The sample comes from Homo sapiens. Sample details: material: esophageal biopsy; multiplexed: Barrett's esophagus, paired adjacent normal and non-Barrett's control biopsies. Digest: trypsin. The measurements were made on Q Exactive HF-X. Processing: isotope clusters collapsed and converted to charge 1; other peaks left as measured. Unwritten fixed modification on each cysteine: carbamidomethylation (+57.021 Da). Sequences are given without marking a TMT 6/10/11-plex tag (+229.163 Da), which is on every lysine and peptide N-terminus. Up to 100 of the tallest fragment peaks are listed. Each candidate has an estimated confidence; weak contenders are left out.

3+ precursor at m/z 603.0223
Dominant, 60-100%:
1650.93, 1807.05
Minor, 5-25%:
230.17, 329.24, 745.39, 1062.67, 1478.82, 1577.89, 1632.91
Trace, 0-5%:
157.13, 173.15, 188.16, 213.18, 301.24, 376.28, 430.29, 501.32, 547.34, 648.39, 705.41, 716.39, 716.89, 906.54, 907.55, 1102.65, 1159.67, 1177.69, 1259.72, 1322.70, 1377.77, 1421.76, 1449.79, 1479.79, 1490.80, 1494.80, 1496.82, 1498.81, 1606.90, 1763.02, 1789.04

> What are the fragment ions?
mz,ion
376.28,y1
547.34,y3
648.39,y4
705.41,y5
1062.67,y6
1177.69,y7
1377.77,y9
1478.82,y10
329.24,b1
430.29,b2
501.32,b3
745.39,b5
1102.65,b6
1159.67,b7
716.39,b10++
301.24,a1
1807.05,p
230.17,whole tag
716.89,b10++ isotope

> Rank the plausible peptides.
VTAEDKGTGNK
Probability correct: 0.99